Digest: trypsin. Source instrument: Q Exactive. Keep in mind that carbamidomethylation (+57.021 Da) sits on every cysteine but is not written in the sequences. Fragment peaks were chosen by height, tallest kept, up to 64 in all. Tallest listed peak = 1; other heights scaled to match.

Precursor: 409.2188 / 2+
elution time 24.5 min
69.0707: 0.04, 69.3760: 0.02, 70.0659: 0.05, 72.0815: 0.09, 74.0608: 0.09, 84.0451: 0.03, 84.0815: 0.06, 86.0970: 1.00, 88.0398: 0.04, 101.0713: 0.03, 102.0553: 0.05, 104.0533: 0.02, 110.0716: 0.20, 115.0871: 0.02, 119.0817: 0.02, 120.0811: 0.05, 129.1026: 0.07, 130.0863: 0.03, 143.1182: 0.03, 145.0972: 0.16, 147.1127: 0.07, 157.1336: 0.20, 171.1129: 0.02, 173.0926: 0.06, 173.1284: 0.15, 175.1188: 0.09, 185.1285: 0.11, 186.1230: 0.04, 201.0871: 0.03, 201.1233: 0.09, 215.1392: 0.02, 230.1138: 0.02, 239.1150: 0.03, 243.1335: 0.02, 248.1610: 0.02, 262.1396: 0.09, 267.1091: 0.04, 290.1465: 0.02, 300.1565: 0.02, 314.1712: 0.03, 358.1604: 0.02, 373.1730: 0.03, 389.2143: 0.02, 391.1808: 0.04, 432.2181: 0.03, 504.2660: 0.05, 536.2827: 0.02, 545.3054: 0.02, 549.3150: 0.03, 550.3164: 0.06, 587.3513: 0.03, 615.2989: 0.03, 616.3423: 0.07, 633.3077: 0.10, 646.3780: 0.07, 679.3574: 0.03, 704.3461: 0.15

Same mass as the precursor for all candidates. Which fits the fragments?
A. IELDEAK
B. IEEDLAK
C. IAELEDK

Option C. The number of matched b and y ions is 3 for A, 3 for B and 8 for C.

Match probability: 99%
Fragment assignments: 147.1127 y1; 262.1396 y2; 391.1808 y3; 504.2660 y4; 633.3077 y5; 704.3461 y6; 185.1285 b2; 314.1712 b3; 129.1026 y1-H2O; 130.0863 y1-NH3; 373.1730 y3-H2O; 615.2989 y5-H2O; 157.1336 a2; 173.0926 internal AE-CO; 201.0871 internal AE; 215.1392 internal EL-CO; 243.1335 internal EL; 358.1604 internal LED; 84.0451 immonium E-H2O; 84.0815 immonium K-NH3; 86.0970 immonium L/I; 88.0398 immonium D; 102.0553 immonium E